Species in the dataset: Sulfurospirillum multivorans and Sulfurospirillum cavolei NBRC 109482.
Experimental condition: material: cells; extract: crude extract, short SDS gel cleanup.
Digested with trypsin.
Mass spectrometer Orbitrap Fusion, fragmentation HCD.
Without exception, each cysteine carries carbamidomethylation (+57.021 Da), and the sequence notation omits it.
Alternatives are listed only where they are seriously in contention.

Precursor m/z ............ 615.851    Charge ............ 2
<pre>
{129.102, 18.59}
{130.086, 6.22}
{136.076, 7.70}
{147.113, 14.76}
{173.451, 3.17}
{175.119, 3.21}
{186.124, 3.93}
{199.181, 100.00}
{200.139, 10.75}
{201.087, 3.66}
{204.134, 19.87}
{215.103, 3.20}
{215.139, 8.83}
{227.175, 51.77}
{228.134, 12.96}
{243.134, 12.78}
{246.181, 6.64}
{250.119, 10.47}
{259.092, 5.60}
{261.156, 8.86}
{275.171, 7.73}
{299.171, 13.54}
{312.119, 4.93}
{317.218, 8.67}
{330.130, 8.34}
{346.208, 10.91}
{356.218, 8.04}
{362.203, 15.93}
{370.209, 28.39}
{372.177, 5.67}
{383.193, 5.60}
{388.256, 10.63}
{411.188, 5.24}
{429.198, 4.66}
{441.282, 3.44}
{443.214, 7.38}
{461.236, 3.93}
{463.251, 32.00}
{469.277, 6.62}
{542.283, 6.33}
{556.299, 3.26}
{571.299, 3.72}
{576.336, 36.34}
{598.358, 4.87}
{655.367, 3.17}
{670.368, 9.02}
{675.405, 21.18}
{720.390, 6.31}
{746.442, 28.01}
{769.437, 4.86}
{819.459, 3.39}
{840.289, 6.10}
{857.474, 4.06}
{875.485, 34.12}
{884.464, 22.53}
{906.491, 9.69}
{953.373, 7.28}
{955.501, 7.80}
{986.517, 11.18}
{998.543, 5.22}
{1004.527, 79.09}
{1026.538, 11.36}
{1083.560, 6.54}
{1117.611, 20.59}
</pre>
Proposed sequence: ILEEAVLTTNK
Estimated probability: 0.99
Calculated monoisotopic mass: 1229.6867 Da
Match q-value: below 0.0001
Protein match: serine O-acetyltransferase (SMUL_1655, A0AA86ANY8)
Position in protein: 205-215
Measured neutral mass: 1229.687 Da
What each peak is: 129.102 (y1-H2O), 130.086 (y1-NH3), 147.113 (y1), 199.181 (a2), 201.087 (internal-EA), 215.139 (internal-LT), 227.175 (b2), 243.134 (internal-LE), 259.092 (internal-EE), 261.156 (y2), 312.119 (internal-EEA-H2O), 330.130 (internal-EEA), 356.218 (b3), 362.203 (y3), 372.177 (internal-LEE), 429.198 (internal-EEAV), 443.214 (internal-LEEA), 463.251 (y4), 556.299 (b5), 576.336 (y5), 655.367 (b6), 675.405 (y6), 746.442 (y7), 857.474 (y8-H2O), 875.485 (y8), 986.517 (y9-H2O), 1004.527 (y9), 1117.611 (y10)
Likely also present: RDWIVVDAAGK (2+, m/z 615.34): 204.134 (y2), 275.171 (y3), 346.208 (y4), 461.236 (y5), 571.299 (b4), 670.368 (b5), 769.437 (b6), 884.464 (b7), 955.501 (b8), 1026.538 (b9), 1083.560 (b10)